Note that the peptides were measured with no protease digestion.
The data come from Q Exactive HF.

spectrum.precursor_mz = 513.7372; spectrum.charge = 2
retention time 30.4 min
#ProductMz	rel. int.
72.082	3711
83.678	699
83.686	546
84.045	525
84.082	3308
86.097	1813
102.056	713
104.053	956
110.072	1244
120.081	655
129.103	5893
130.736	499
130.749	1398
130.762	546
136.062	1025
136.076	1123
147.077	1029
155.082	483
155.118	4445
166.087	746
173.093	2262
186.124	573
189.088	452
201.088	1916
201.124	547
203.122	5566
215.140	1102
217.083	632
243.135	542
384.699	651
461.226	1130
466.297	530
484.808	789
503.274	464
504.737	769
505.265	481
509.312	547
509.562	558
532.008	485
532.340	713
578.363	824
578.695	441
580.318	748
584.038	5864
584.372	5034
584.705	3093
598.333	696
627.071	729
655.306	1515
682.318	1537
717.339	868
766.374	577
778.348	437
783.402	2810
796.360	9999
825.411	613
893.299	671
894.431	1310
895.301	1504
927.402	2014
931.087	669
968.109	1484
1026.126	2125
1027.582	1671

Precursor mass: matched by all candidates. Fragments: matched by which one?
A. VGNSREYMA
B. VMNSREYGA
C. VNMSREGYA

B

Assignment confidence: 99%
Annotation: imm V at 72.082 | imm E-H2O at 84.045 | imm E at 102.056 | imm M at 104.053 | imm Y at 136.076 | y2 at 147.077 | a2 at 203.122 | precursor-H2O^2 at 504.737 | y6 at 682.318 | b6 at 717.339 | y7-H2O at 778.348 | y7 at 796.360 | y8 at 927.402